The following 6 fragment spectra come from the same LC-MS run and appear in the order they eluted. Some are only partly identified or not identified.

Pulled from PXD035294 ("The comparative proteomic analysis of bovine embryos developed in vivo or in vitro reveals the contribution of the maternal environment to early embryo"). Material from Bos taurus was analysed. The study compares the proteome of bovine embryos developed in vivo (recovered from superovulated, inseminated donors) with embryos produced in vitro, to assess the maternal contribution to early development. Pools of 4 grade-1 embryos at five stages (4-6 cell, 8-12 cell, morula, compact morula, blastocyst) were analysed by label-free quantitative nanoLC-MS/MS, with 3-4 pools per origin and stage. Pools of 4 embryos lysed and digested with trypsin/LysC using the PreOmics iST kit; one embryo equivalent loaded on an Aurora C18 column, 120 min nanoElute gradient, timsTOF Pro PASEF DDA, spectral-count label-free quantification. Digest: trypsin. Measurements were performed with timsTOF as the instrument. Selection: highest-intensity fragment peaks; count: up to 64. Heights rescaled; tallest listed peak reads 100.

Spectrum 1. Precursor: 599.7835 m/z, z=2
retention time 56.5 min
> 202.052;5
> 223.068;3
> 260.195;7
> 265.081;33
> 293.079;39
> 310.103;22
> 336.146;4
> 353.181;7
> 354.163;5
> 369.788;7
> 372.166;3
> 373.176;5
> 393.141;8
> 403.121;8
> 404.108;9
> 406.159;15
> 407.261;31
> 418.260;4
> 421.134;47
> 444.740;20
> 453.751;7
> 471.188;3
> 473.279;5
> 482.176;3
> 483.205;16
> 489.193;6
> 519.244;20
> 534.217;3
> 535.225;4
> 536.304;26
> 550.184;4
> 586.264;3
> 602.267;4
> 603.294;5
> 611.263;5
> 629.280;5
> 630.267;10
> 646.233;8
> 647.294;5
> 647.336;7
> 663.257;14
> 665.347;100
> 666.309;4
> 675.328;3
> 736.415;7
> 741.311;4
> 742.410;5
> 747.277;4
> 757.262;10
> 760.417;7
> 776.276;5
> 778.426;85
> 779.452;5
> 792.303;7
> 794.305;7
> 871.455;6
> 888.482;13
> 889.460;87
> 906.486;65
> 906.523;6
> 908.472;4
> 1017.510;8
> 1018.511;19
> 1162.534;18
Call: M[Dioxidation]EQLEEFLK
Assignment confidence: 0.90
Molecular formula: C52H83N11O19S; Calculated monoisotopic mass: 1197.5587 Da; Intensity explained: 75%; Backbone bonds with an ion: 6 of 8; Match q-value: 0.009; Residues whose order the peaks leave open: M1-E2, L8-K9
Peaks accounted for:
m/z 260.195: y2
m/z 407.261: y3
m/z 536.304: y4
m/z 665.347: y5
m/z 778.426: y6
m/z 906.486: y7
m/z 453.751: y7 2+
m/z 293.079: b2
m/z 421.134: b3
m/z 534.217: b4
m/z 663.257: b5
m/z 792.303: b6
m/z 647.336: y5-H2O
m/z 760.417: y6-H2O
m/z 888.482: y7-H2O
m/z 889.460: y7-NH3
m/z 444.740: y7-H2O 2+
m/z 1017.510: y8-H2O
m/z 1018.511: y8-NH3
m/z 403.121: b3-H2O
m/z 404.108: b3-NH3
m/z 646.233: b5-NH3
m/z 265.081: a2
m/z 393.141: a3
m/z 406.159: internal-EEF
m/z 519.244: internal-LEEF

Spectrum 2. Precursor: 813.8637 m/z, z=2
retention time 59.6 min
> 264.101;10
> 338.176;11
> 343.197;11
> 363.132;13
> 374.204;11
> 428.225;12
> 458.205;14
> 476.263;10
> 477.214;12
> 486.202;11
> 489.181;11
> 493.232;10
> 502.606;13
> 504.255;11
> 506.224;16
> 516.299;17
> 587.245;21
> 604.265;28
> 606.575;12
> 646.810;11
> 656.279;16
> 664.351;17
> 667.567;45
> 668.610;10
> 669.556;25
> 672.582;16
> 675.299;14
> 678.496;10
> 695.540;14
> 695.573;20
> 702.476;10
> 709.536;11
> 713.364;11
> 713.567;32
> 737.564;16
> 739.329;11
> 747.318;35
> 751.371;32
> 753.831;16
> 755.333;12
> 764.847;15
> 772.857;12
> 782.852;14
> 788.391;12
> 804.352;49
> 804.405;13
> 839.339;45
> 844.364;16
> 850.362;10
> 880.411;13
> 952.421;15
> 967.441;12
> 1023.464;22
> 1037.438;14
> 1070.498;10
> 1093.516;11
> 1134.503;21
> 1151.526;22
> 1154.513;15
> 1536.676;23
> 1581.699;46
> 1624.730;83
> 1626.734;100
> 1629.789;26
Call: M[Oxidation]NTLQAIWMM[Dioxidation]DPK
Assignment confidence: 0.15
Other possibilities: M[Oxidation]NTLQAIWM[Dioxidation]MDPK [0.10]; none of these [0.75]
Too few site-determining ions to place the modification firmly.
Peaks accounted for under the best match:
m/z 839.339: y6
m/z 952.421: y7
m/z 1023.464: y8
m/z 1151.526: y9
m/z 363.132: b3
m/z 604.265: b5
m/z 788.391: b7
m/z 1134.503: y9-NH3
m/z 458.205: b4-H2O
m/z 587.245: b5-NH3
m/z 1626.734: prec

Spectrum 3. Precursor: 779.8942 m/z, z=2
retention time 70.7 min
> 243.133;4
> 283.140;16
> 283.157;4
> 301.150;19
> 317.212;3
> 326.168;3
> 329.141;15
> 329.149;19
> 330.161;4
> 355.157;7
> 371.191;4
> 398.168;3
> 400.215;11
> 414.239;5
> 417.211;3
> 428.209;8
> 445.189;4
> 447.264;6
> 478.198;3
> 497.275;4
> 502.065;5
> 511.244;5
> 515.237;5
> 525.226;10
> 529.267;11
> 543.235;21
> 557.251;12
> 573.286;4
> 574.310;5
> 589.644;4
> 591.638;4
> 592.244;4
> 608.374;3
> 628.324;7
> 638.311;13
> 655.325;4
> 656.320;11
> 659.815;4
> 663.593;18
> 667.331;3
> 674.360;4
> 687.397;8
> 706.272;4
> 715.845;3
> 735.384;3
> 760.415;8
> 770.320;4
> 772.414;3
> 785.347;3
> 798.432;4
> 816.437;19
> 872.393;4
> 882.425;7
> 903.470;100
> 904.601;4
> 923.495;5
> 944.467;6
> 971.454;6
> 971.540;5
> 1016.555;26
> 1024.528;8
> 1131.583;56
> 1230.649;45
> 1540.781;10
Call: GDGVVDISELQEGLK
Assignment confidence: 0.99
Molecular formula: C66H111N17O26; Calculated monoisotopic mass: 1557.7886 Da; Intensity explained: 63%; Backbone bonds with an ion: 8 of 14; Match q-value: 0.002; Peptide ends: one end was not made by the enzyme; Residues whose order the peaks leave open: G1-V4, Q11-E12, G13-K15
Peaks accounted for:
m/z 317.212: y3
m/z 574.310: y5
m/z 687.397: y6
m/z 816.437: y7
m/z 903.470: y8
m/z 1016.555: y9
m/z 1131.583: y10
m/z 1230.649: y11
m/z 329.141: b4
m/z 428.209: b5
m/z 543.235: b6
m/z 656.320: b7
m/z 872.393: b9
m/z 798.432: y7-H2O
m/z 400.215: y7-NH3 2+
m/z 525.226: b6-H2O
m/z 638.311: b7-H2O
m/z 301.150: a4
m/z 515.237: a6
m/z 628.324: a7
m/z 243.133: internal-EL
m/z 330.161: internal-ISE
m/z 371.191: internal-ELQ
m/z 445.189: internal-DISE

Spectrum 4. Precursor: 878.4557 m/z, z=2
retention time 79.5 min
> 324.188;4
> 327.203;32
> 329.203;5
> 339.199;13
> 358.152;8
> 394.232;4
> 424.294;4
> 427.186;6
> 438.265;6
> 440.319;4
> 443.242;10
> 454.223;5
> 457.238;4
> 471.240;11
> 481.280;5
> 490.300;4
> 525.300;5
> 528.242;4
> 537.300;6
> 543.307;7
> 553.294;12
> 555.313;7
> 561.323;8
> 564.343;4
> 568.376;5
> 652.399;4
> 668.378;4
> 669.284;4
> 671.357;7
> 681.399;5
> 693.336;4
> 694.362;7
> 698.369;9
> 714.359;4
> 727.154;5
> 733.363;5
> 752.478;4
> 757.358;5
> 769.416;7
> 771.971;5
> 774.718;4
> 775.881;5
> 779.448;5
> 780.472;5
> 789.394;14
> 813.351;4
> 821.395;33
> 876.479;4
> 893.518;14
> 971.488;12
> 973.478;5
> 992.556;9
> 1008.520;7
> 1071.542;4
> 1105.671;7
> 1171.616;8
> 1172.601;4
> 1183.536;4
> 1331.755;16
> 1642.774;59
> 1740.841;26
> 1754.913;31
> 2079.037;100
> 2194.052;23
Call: LEDLLTVLTQTESHR at M+1
Assignment confidence: 0.55
Other possibilities: none of these [0.45]
Peaks accounted for:
m/z 757.358: y6
m/z 971.488: y8
m/z 1171.616: y10
m/z 471.240: b4

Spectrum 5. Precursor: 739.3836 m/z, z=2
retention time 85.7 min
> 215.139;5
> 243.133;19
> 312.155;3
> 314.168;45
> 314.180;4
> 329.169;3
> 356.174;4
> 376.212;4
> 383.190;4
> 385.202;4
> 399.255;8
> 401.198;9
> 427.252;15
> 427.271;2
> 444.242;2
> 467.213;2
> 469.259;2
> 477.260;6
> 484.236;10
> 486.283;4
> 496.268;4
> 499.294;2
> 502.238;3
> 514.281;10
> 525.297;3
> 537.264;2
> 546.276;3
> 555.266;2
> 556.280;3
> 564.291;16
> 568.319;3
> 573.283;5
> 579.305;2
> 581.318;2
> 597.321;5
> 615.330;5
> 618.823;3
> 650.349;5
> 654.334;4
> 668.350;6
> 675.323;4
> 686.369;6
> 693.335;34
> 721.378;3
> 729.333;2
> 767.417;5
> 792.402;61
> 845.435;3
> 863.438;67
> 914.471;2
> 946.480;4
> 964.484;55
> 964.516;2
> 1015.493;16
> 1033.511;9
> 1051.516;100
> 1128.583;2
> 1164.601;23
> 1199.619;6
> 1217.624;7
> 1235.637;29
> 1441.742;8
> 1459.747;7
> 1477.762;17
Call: LEALSTAVESTGTAK
Assignment confidence: 0.99
Molecular formula: C62H108N16O25; Calculated monoisotopic mass: 1476.7672 Da; Intensity explained: 82%; Backbone bonds with an ion: 10 of 14; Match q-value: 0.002; Peptide ends: one end was not made by the enzyme; Residues whose order the peaks leave open: L1-E2, G12-K15
Peaks accounted for:
m/z 376.212: y4
m/z 477.260: y5
m/z 564.291: y6
m/z 693.335: y7
m/z 792.402: y8
m/z 863.438: y9
m/z 964.484: y10
m/z 1051.516: y11
m/z 1164.601: y12
m/z 1235.637: y13
m/z 243.133: b2
m/z 314.168: b3
m/z 427.252: b4
m/z 514.281: b5
m/z 615.330: b6
m/z 686.369: b7
m/z 914.471: b9
m/z 546.276: y6-H2O
m/z 675.323: y7-H2O
m/z 845.435: y9-H2O
m/z 946.480: y10-H2O
m/z 1033.511: y11-H2O
m/z 1217.624: y13-H2O
m/z 496.268: b5-H2O
m/z 597.321: b6-H2O
m/z 668.350: b7-H2O
m/z 767.417: b8-H2O
m/z 215.139: a2
m/z 399.255: a4
m/z 1477.762: prec
m/z 401.198: internal-EALS

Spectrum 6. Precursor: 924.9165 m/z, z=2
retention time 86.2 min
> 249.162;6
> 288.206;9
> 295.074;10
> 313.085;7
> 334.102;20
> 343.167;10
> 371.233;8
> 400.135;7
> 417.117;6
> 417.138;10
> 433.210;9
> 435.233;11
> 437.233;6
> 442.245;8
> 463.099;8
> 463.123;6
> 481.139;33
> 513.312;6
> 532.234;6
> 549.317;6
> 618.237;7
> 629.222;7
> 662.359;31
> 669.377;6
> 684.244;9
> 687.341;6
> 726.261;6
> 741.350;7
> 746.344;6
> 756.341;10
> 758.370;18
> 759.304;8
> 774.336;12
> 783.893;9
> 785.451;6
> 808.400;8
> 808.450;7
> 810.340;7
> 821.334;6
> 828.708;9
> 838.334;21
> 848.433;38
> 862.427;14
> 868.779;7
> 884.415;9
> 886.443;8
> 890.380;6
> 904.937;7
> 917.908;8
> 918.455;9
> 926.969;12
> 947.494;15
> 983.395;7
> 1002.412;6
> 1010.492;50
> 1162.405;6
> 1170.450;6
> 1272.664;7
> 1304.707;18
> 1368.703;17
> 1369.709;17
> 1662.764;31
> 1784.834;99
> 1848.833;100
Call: ADMM[Dioxidation]PFLYWNLM[Oxidation]LR
Assignment confidence: 0.75
Other possibilities: ADM[Dioxidation]MPFLYWNLM[Oxidation]LR [0.15]
Too few site-determining ions to place the modification firmly.
Peaks accounted for under the best match:
m/z 288.206: y2
m/z 435.233: y3
m/z 662.359: y5
m/z 848.433: y6
m/z 1368.703: y10
m/z 1662.764: y12
m/z 481.139: b4
m/z 838.334: b7
m/z 371.233: y3-CH4SO
m/z 947.494: y7-CH4SO
m/z 1304.707: y10-CH4SO
m/z 463.123: b4-H2O
m/z 983.395: b8-H2O
m/z 810.340: a7
m/z 1848.833: prec
m/z 1369.709: y10 13C